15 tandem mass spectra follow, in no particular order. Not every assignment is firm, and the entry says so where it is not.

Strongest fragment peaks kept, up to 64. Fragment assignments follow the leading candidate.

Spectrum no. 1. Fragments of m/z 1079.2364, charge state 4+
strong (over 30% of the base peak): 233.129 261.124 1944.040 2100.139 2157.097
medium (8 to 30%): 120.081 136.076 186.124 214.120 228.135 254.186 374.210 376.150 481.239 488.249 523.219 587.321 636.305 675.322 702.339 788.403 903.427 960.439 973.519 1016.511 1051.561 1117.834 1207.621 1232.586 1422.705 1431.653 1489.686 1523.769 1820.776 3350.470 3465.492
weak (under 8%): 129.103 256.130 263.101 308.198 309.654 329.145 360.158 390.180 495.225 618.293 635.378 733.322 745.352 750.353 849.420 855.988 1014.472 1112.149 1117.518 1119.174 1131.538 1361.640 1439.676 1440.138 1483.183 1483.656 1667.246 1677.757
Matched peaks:
| m/z | ion |
|---|---|
| 481.239 | y3 |
| 618.293 | y4 |
| 309.654 | y4^2+ |
| 675.322 | y5 |
| 788.403 | y6 |
| 903.427 | y7 |
| 1016.511 | y8 |
| 1131.538 | y9 |
| 1232.586 | y10 |
| 1361.640 | y11 |
| 1489.686 | y13 |
| 745.352 | y13^2+ |
| 1820.776 | y16 |
| 960.439 | y17^2+ |
| 3350.470 | y30 |
| 1117.518 | y30^3+ |
| 3465.492 | y31 |
| 263.101 | b2 |
| 360.158 | b3 |
| 523.219 | b4 |
| 636.305 | b5 |
| 750.353 | b6 |
| 849.420 | b7 |
| 1667.246 | y30-17^2+ |
| 733.322 | b6-17 |
| 495.225 | a4 |
| 256.130 | int PGT |
| 329.145 | int NVD |
| 376.150 | int DPY |
| 488.249 | int PYIN |
| 587.321 | int PYINV |
| 120.081 | imm F |
| 136.076 | imm Y |
Call: FDPYINVDPGTMSPYQHGEVFVTDDGAETDLDLGHYE[+14.0157]R
Certainty: 80%
Runners-up: FDPYINVDPGTMSPYQHGEVFVTDDGAETDLDLGHYER[+14.0157] (prob. 5%)
Same sequence; the site is what is uncertain.

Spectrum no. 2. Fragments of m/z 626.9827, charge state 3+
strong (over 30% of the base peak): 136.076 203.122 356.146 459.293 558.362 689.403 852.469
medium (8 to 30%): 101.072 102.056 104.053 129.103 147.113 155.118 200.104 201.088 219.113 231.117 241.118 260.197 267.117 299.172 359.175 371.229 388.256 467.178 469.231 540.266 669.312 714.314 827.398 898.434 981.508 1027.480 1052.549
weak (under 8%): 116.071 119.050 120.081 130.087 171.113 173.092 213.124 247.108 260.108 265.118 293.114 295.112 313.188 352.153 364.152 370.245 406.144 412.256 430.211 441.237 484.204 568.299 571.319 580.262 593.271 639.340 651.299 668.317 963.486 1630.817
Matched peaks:
| m/z | ion |
|---|---|
| 147.113 | y1 |
| 260.197 | y2 |
| 388.256 | y3 |
| 459.293 | y4 |
| 558.362 | y5 |
| 689.403 | y6 |
| 852.469 | y7 |
| 981.508 | y8 |
| 1052.549 | y9 |
| 231.117 | b2 |
| 359.175 | b3 |
| 714.314 | b6 |
| 827.398 | b7 |
| 898.434 | b8 |
| 1027.480 | b9 |
| 129.103 | y1-18 |
| 130.087 | y1-17 |
| 370.245 | y3-18 |
| 371.229 | y3-17 |
| 1630.817 | y14-18 |
| 203.122 | a2 |
| 171.113 | int VA |
| 173.092 | int AE-28 |
| 200.104 | int AQ |
| 201.088 | int AE |
| 213.124 | int PE[+14.0157]-28 |
| 241.118 | int PE[+14.0157] |
| 260.108 | int MQ |
| 265.118 | int EY-28 |
| 267.117 | int YM-28 |
| 293.114 | int EY |
| 295.112 | int YM |
| 299.172 | int VAQ |
| 313.188 | int AQL |
| 356.146 | int PE[+14.0157]D |
| 364.152 | int AEY |
| 412.256 | int VAQL |
| 430.211 | int MVAQ |
| 469.231 | int PE[+14.0157]DL |
| 484.204 | int QPE[+14.0157]D |
| 540.266 | int PE[+14.0157]DLA |
| 669.312 | int PE[+14.0157]DLAE |
| 101.072 | imm Q |
| 102.056 | imm E |
| 104.053 | imm M |
| 136.076 | imm Y |
Call: VMQPE[+14.0157]DLAEYMVAQLK
Certainty: 60%
Runners-up: VMQPED[+14.0157]LAEYMVAQLK (prob. 30%)
Same sequence; the site is what is uncertain.

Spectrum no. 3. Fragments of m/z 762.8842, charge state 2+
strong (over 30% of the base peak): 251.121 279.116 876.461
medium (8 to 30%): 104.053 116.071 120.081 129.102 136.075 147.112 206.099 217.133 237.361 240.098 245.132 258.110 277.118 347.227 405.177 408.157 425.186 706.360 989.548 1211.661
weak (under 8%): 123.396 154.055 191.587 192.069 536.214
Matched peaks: no ion series assigned
Call: unknown

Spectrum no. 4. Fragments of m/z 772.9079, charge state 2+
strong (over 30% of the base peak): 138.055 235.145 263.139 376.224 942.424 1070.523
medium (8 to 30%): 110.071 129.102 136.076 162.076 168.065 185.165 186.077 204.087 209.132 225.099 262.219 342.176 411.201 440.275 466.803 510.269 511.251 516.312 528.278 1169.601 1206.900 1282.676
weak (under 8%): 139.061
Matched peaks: no ion series assigned
Call: unassigned

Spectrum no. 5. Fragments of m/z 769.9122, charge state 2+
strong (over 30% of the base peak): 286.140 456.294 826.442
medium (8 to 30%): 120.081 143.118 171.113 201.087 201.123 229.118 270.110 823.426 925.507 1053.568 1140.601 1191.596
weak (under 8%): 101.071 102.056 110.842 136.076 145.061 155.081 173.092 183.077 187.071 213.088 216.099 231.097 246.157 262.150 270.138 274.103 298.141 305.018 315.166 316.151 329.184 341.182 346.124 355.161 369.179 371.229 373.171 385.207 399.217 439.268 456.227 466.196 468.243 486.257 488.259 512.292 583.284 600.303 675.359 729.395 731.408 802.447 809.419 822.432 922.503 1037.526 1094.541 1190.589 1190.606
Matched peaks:
| m/z | ion |
|---|---|
| 246.157 | y2 |
| 456.294 | y4 |
| 729.395 | y7 |
| 826.442 | y8 |
| 925.507 | y9 |
| 1053.568 | y10 |
| 1140.601 | y11 |
| 171.113 | b2 |
| 286.140 | b3 |
| 486.257 | b5 |
| 439.268 | y4-17 |
| 809.419 | y8-17 |
| 468.243 | b5-18 |
| 143.118 | a2 |
| 201.123 | int LS |
| 213.088 | int DP |
| 216.099 | int SQ |
| 229.118 | int ID |
| 270.110 | int GDP |
| 274.103 | int TGD |
| 298.141 | int DLS-18 |
| 315.166 | int SQV |
| 316.151 | int DLS |
| 329.184 | int LSQ |
| 101.071 | imm Q |
Call: GIDLSQVPTGDPLGR[+14.0157]
Certainty: 85%
Share of listed intensity explained: 64%
Bond coverage: 9 of 14

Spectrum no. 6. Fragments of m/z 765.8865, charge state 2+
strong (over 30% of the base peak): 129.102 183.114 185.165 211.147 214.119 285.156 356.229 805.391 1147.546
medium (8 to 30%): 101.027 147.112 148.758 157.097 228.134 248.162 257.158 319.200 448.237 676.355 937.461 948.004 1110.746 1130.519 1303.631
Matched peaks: no ion series assigned
Call: unassigned

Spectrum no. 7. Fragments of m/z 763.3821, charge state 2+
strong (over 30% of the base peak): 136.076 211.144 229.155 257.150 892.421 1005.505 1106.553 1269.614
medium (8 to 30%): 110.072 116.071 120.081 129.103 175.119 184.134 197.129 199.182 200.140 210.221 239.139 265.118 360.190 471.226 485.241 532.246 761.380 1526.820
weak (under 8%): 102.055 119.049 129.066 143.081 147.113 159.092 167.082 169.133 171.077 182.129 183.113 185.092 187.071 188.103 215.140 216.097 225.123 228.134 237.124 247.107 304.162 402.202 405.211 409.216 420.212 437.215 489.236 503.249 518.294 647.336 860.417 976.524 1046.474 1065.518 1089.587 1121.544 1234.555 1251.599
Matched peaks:
| m/z | ion |
|---|---|
| 175.119 | y1 |
| 304.162 | y2 |
| 405.211 | y3 |
| 518.294 | y4 |
| 647.336 | y5 |
| 761.380 | y6 |
| 892.421 | y7 |
| 1005.505 | y8 |
| 1106.553 | y9 |
| 1269.614 | y10 |
| 257.150 | b2 |
| 420.212 | b3 |
| 1251.599 | y10-18 |
| 239.139 | b2-18 |
| 402.202 | b3-18 |
| 116.071 | a1 |
| 229.155 | a2 |
| 197.129 | int TL-18 |
| 215.140 | int TL |
| 237.124 | int YT-28 |
| 247.107 | int YT-18 |
| 265.118 | int YT |
| 102.055 | imm E |
| 136.076 | imm Y |
Call: E[+14.0157]IYTLMNELTER
Certainty: 90%
Share of listed intensity explained: 65%
Bond coverage: 10 of 11

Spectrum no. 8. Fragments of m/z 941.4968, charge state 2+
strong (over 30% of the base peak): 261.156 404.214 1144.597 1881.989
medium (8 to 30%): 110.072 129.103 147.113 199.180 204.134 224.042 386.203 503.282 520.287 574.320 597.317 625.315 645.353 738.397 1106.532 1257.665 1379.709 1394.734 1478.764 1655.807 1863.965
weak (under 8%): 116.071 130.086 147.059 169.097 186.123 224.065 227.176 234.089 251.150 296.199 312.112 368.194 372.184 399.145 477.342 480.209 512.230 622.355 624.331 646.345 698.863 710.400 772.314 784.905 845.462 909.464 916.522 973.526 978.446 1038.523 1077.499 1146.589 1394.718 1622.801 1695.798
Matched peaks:
| m/z | ion |
|---|---|
| 147.113 | y1 |
| 204.134 | y2 |
| 261.156 | y3 |
| 404.214 | y4 |
| 503.282 | y5 |
| 574.320 | y6 |
| 645.353 | y7 |
| 845.462 | y9 |
| 916.522 | y10 |
| 973.526 | y11 |
| 1144.597 | y13 |
| 1257.665 | y14 |
| 1394.734 | y15 |
| 784.905 | y16^2+ |
| 1655.807 | y17 |
| 227.176 | b2 |
| 625.315 | b5 |
| 738.397 | b6 |
| 909.464 | b8 |
| 1379.709 | b14 |
| 1478.764 | b15 |
| 129.103 | y1-18 |
| 130.086 | y1-17 |
| 186.123 | y2-18 |
| 386.203 | y4-18 |
| 296.199 | b3-18 |
| 1106.532 | b11-18 |
| 199.180 | a2 |
| 597.317 | a5 |
| 710.400 | a6 |
| 1881.989 | prec |
| 251.150 | int HL |
| 312.112 | int C[+71.0371]H |
| 399.145 | int SC[+71.0371]H |
| 512.230 | int ISC[+71.0371]H |
| 110.072 | imm H |
Call: LISC[+71.0371]HLGNGASIAAVE[+14.0157]GGK
Certainty: 40%

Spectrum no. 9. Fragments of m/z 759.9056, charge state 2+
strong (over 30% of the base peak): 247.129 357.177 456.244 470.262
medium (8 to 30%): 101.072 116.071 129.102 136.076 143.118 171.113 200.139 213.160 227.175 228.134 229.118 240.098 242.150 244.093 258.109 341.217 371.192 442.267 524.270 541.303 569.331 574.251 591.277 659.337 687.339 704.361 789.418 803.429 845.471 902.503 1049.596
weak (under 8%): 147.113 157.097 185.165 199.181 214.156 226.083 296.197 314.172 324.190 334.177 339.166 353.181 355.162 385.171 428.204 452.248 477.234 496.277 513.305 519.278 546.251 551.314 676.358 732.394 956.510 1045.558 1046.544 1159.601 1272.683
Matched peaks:
| m/z | ion |
|---|---|
| 247.129 | y2 |
| 229.118 | b2 |
| 357.177 | b3 |
| 470.262 | b4 |
| 569.331 | b5 |
| 732.394 | b6 |
| 789.418 | b7 |
| 902.503 | b8 |
| 1045.558 | b9 |
| 1159.601 | b10 |
| 1272.683 | b11 |
| 456.244 | y4-18 |
| 339.166 | b3-18 |
| 452.248 | b4-18 |
| 551.314 | b5-18 |
| 442.267 | a4 |
| 314.172 | int GLE[+14.0157] |
| 334.177 | int YGL |
| 341.217 | int QLV |
| 353.181 | int LE[+14.0157]N-18 |
| 371.192 | int LE[+14.0157]N |
| 477.234 | int YGLE[+14.0157] |
| 101.072 | imm Q |
| 136.076 | imm Y |
Call: IDQLVYGLE[+14.0157]NIID
Certainty: 90%
Share of listed intensity explained: 49%
Bond coverage: 10 of 12

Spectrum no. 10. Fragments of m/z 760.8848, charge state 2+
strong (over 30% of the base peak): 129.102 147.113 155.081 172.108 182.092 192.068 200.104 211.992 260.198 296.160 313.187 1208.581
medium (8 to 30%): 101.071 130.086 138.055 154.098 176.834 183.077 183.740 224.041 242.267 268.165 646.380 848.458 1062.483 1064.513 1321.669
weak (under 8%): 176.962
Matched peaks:
| m/z | ion |
|---|---|
| 147.113 | y1 |
| 260.198 | y2 |
| 646.380 | y5 |
| 848.458 | y7 |
| 1208.581 | y11 |
| 1321.669 | y12 |
| 200.104 | b2 |
| 313.187 | b3 |
| 129.102 | y1-18 |
| 130.086 | y1-17 |
| 182.092 | b2-18 |
| 183.077 | b2-17 |
| 296.160 | b3-17 |
| 101.071 | a1 |
| 172.108 | a2 |
Call: QAIGSTDAMKE[+14.0157]DLK
Certainty: 55%
Runners-up: QAIGSTDAMKED[+14.0157]LK (prob. 30%)
Same sequence; the site is what is uncertain.

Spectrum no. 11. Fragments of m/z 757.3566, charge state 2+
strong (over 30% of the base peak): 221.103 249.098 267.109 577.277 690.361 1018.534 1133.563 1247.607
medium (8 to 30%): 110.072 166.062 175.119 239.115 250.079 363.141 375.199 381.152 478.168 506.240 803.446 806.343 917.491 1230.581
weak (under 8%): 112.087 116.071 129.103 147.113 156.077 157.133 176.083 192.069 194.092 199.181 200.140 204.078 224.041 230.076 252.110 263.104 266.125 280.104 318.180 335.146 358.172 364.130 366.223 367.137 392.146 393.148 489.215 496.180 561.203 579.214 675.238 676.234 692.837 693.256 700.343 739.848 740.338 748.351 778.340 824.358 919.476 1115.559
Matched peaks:
| m/z | ion |
|---|---|
| 175.119 | y1 |
| 318.180 | y2 |
| 375.199 | y3 |
| 506.240 | y4 |
| 577.277 | y5 |
| 690.361 | y6 |
| 803.446 | y7 |
| 917.491 | y8 |
| 1018.534 | y9 |
| 1133.563 | y10 |
| 1247.607 | y11 |
| 692.837 | y12^2+ |
| 267.109 | b2 |
| 381.152 | b3 |
| 496.180 | b4 |
| 824.358 | b7 |
| 358.172 | y3-17 |
| 489.215 | y4-17 |
| 1115.559 | y10-18 |
| 1230.581 | y11-17 |
| 249.098 | b2-18 |
| 363.141 | b3-18 |
| 364.130 | b3-17 |
| 478.168 | b4-18 |
| 579.214 | b5-18 |
| 693.256 | b6-18 |
| 806.343 | b7-18 |
| 239.115 | a2 |
| 748.351 | prec-18^2+ |
| 230.076 | int ND |
| 252.110 | int HN |
| 367.137 | int HND |
| 110.072 | imm H |
| 112.087 | imm R-17 |
Call: EHNDTNILAMGE[+14.0157]R
Certainty: 90%
Share of listed intensity explained: 80%
Bond coverage: 12 of 12

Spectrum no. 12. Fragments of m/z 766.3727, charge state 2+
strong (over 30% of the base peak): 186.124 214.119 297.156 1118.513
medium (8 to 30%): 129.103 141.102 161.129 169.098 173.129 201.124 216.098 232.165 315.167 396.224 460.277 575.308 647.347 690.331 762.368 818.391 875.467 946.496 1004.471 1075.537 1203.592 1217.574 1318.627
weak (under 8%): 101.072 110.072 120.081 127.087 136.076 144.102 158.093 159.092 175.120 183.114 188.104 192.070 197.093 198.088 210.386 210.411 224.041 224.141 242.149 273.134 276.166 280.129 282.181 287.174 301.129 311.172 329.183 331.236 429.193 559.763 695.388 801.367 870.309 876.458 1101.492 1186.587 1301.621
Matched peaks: no ion series assigned
Call: unidentified

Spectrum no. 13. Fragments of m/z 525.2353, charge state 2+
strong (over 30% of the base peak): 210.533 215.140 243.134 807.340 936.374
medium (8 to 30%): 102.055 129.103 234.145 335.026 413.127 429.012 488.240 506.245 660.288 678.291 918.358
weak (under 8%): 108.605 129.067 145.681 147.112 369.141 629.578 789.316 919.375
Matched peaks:
| m/z | ion |
|---|---|
| 147.112 | y1 |
| 234.145 | y2 |
| 506.245 | y4 |
| 678.291 | y6 |
| 807.340 | y7 |
| 936.374 | y8 |
| 243.134 | b2 |
| 129.103 | y1-18 |
| 488.240 | y4-18 |
| 660.288 | y6-18 |
| 789.316 | y7-18 |
| 918.358 | y8-18 |
| 215.140 | a2 |
| 102.055 | imm E |
Call: IEEGDE[+14.0157]ESK
Certainty: 45%
Runners-up: IEEGDEE[+14.0157]SK (prob. 45%)
Same sequence; the site is what is uncertain.

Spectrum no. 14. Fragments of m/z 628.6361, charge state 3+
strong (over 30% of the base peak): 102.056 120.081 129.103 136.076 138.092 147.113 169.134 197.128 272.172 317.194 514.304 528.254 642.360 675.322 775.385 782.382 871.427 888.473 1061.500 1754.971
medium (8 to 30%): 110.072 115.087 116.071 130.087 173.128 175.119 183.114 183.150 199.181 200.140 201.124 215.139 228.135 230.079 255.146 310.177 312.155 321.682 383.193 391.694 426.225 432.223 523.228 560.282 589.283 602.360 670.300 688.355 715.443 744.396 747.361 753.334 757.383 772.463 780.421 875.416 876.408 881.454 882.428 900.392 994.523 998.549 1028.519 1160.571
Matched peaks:
| m/z | ion |
|---|---|
| 175.119 | y1 |
| 432.223 | y3 |
| 642.360 | y5 |
| 321.682 | y5^2+ |
| 757.383 | y6 |
| 871.427 | y7 |
| 523.228 | b5 |
| 670.300 | b6 |
| 900.392 | b8 |
| 753.334 | b7-18 |
| 102.056 | a1 |
| 110.072 | imm H |
| 120.081 | imm F |
Call: EHANAFTELNDPID[+14.0157]QR
Certainty: 35%
Runners-up: EHANAFTELNDPIDQR[+14.0157] (prob. 35%)
Same sequence; the site is what is uncertain.

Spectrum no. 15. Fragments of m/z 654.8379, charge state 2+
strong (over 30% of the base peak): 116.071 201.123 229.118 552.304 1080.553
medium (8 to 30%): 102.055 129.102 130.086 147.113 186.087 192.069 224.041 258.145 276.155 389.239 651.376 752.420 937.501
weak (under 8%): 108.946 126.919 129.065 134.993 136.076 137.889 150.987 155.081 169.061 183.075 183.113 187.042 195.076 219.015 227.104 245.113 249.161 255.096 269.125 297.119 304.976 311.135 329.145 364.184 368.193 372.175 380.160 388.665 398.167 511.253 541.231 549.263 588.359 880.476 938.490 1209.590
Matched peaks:
| m/z | ion |
|---|---|
| 147.113 | y1 |
| 276.155 | y2 |
| 389.239 | y3 |
| 552.304 | y4 |
| 651.376 | y5 |
| 752.420 | y6 |
| 880.476 | y7 |
| 937.501 | y8 |
| 1080.553 | y9 |
| 1209.590 | y10 |
| 229.118 | b2 |
| 372.175 | b3 |
| 129.102 | y1-18 |
| 130.086 | y1-17 |
| 258.145 | y2-18 |
| 201.123 | a2 |
| 186.087 | int GQ |
| 311.135 | int E[+14.0157]GQ-18 |
| 329.145 | int E[+14.0157]GQ |
| 364.184 | int TVY |
| 102.055 | imm E |
| 136.076 | imm Y |
Call: VEE[+14.0157]GQTVYIEK
Certainty: 90%
Share of listed intensity explained: 72%
Bond coverage: 10 of 10

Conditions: The sample under study is from Bacillus subtilis subsp. subtilis str. 168. The study maps protein–protein interactions in Bacillus subtilis by combining in-cell crosslinking MS, co-fractionation MS and AlphaFold-Multimer structure prediction. In this co-fractionation dataset, lysates of cells crosslinked in vivo with DSSO and of untreated cells (three replicates each) were separated by size exclusion chromatography and fractions analysed by label-free LC-MS/MS to compare co-elution profiles. Protein digestion was performed with trypsin. Spectra from Q Exactive.